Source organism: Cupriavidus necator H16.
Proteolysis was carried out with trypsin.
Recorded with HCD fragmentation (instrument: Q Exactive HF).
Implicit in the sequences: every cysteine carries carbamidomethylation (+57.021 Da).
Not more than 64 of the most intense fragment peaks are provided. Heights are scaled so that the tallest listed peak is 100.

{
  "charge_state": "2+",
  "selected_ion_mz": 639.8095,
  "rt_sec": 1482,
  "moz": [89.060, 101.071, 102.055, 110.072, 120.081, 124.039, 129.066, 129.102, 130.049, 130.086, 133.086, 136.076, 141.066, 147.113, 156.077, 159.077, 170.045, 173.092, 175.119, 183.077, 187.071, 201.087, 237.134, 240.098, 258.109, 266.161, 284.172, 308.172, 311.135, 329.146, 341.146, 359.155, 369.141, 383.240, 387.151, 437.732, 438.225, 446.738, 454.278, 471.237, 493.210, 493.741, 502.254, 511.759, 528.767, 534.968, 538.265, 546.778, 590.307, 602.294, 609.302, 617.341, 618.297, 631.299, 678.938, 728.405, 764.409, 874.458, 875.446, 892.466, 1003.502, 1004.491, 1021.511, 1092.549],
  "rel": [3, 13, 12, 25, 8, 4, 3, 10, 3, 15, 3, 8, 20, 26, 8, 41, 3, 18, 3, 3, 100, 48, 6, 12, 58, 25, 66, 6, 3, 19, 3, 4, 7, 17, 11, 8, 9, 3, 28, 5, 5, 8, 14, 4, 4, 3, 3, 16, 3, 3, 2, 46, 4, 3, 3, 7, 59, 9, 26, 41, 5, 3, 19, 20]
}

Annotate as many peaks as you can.
147.113,y1 +K
284.172,y2 +H
383.240,y3 +V
454.278,y4 +A
617.341,y5 +Y
764.409,y6 +F
892.466,y7 +Q
446.738,y7++
1021.511,y8 +E
1092.549,y9 +A
546.778,y9++
187.071,b2 +GE
258.109,b3 +A
387.151,b4 +E
129.102,y1-H2O
130.086,y1-NH3
266.161,y2-H2O
875.446,y7-NH3
438.225,y7-NH3++
1003.502,y8-H2O
1004.491,y8-NH3
502.254,y8-H2O++
538.265,y9-NH3++
602.294,y10-H2O++
240.098,b3-H2O
369.141,b4-H2O
159.077,a2
359.155,a4
631.299,parent-NH3++
173.092,int. EA-CO
183.077,int. EA-H2O
201.087,int. EA
237.134,int. VH
308.172,int. AVH
311.135,int. AEQ-H2O
329.146,int. AEQ
471.237,int. YAVH
101.071,Imm-Q
102.055,Imm-E
110.072,Imm-H
120.081,Imm-F
136.076,Imm-Y

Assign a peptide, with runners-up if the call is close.
GEAEQFYAVHK, 0.99

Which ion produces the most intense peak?
What appears at m/z 187.071 is b2, namely the first 2 residues (GE), charge 1+.

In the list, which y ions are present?
y1, y2, y3, y4, y5, y6, y7, y8 and y9.